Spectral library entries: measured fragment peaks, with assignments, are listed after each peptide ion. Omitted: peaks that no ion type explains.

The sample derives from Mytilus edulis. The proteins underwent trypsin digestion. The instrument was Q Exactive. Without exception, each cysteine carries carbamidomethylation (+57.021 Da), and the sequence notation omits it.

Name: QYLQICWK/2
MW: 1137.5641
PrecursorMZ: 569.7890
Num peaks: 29
84.045 12 Imm-Q-NH3
84.081 15 Imm-K-NH3
86.097 100 Imm-L/I
101.071 10 a1
129.102 16 y1-H2O
130.086 8 y1-NH3
133.043 5 Imm-C(cam)
136.075 31 Imm-Y
147.112 13 y1
159.091 12 Imm-W
242.149 10 internal-LQ
264.134 11 a2
274.118 14 b2-H2O
319.120 9 internal-CW-CO
333.191 14 y2
347.118 4 internal-CW
387.200 4 b3-H2O
388.186 3 b3-NH3
402.178 4 internal-QIC
405.211 3 b3
493.222 19 y3
515.260 12 b4-H2O
560.784 8 parent-H2O^2+
606.305 13 y4
628.342 6 b5-H2O
717.334 14 y5-NH3
734.362 7 y5
788.372 3 b6-H2O
847.446 10 y6
Posterior probability: 0.99

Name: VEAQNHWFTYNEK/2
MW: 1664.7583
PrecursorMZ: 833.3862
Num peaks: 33
120.080 13 Imm-F
129.102 76 y1-H2O
130.086 32 y1-NH3
136.076 60 Imm-Y
147.112 41 y1
200.102 13 internal-AQ
201.123 70 a2
229.118 100 b2
252.108 12 internal-NH
258.144 53 y2-H2O
276.154 44 y2
300.155 16 b3
324.143 14 internal-HW
373.171 41 y3-NH3
390.196 77 y3
553.260 32 y4
637.281 31 y5-NH3
651.318 31 a6
654.306 62 y5
679.314 55 b6
719.332 52 y11^2+
784.350 30 y6-NH3
801.374 71 y6
824.867 18 parent-NH3^2+
865.389 44 b7
987.459 65 y7
1012.461 39 b8
1095.488 37 b9-H2O
1113.501 31 b9
1124.517 39 y8
1259.550 12 b10-NH3
1390.622 14 b11
1437.661 14 y11
Posterior probability: 0.99

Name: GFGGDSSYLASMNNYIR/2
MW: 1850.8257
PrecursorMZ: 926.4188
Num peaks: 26
136.075 27 Imm-Y
158.092 3 y1-NH3
175.118 21 y1
177.102 15 a2
205.096 9 b2
230.076 5 internal-GGD
262.117 3 b3
288.202 7 y2
317.106 4 internal-GGDS
364.185 6 internal-SYL
377.145 7 internal-FGGD
416.155 3 b5-H2O
434.165 8 b5
451.265 6 y3
503.188 5 b6-H2O
810.390 21 y6
897.421 67 y7
968.458 100 y8
1064.519 6 y9-NH3
1081.542 77 y9
1244.604 44 y10
1331.638 30 y11
1418.672 24 y12
1533.693 6 y13
1647.738 7 y15
1648.750 8 y15 isotope
Posterior probability: 0.99

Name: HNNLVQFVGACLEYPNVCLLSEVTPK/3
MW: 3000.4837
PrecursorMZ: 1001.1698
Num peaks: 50
212.102 20 internal-PN
244.164 28 y2
246.126 13 internal-CL-CO
252.107 8 b2
274.122 12 internal-CL
289.095 10 internal-GAC
311.170 19 internal-PNV
345.211 17 y3
348.140 6 b3-H2O
353.684 10 b6^2+
366.150 11 b3
403.163 12 internal-CLE
427.220 11 b7^2+
444.279 4 y4
451.241 6 a4
471.203 8 internal-PNVC
476.751 11 b8^2+
479.236 20 b4
505.261 17 b9^2+
540.779 7 b10^2+
573.321 10 y5
578.304 33 b5
584.282 13 internal-PNVCL
660.354 24 y6
678.860 19 y12^2+
697.363 12 internal-PNVCLL
706.362 45 b6
760.393 10 y13^2+
773.436 16 y7
825.433 9 a7
836.400 6 b7-NH3
853.428 43 b7
886.520 13 y8
924.498 7 a8
935.475 9 b8-NH3
952.497 55 b8
1009.516 20 b9
1046.546 35 y9
1063.522 8 b10-NH3
1080.555 25 b10
1145.622 15 y10
1240.580 22 b11
1259.665 13 y11
1339.695 7 y12-NH3
1353.674 6 b12
1356.716 100 y12
1482.716 28 b13
1519.782 24 y13
1645.779 23 b14
1648.831 13 y14
Posterior probability: 0.99